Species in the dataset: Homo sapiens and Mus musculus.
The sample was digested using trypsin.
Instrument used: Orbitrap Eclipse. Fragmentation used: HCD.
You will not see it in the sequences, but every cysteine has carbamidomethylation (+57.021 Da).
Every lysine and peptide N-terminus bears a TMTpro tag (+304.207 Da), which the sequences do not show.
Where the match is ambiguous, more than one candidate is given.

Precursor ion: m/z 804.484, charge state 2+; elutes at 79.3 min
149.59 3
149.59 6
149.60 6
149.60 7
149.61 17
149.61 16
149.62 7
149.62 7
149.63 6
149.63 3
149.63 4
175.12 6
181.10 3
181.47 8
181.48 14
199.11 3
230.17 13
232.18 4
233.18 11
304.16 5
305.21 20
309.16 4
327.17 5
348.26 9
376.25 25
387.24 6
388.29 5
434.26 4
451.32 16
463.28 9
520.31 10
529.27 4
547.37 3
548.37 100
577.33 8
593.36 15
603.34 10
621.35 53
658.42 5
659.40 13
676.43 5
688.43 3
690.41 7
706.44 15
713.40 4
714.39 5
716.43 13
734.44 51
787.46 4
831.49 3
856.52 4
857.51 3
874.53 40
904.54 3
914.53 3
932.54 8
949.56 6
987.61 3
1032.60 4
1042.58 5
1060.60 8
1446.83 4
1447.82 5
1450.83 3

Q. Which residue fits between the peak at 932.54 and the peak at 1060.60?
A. A gap of 128.06 fits glutamine (Q), residue mass 128.06.

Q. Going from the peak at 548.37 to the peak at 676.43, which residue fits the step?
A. A gap of 128.06 fits glutamine (Q), residue mass 128.06.

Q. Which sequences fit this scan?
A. ASGTLPTQPK [0.99]

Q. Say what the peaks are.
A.
- 181.10: int. PT-H2O
- 199.11: int. PT
- 305.21: whole tag
- 309.16: int. PTQ-H2O
- 327.17: int. PTQ
- 348.26: a1
- 376.25: b1
- 451.32: y1
- 463.28: b2
- 520.31: b3
- 548.37: y2
- 593.36: a4
- 603.34: b4-H2O
- 621.35: b4
- 658.42: y3-H2O
- 659.40: y3-NH3
- 676.43: y3
- 706.44: a5
- 716.43: b5-H2O
- 734.44: b5
- 831.49: b6
- 856.52: y5-H2O
- 857.51: y5-NH3
- 874.53: y5
- 904.54: a7
- 914.53: b7-H2O
- 932.54: b7
- 987.61: y6
- 1032.60: a8
- 1042.58: b8-H2O
- 1060.60: b8

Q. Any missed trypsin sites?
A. None were missed.

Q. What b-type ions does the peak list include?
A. b1, b2, b3, b4, b5, b6, b7 and b8.

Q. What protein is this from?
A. Eukaryotic translation initiation factor 4E transporter (Eif4enif1, Q9EST3, Mus musculus), residues 492 to 501.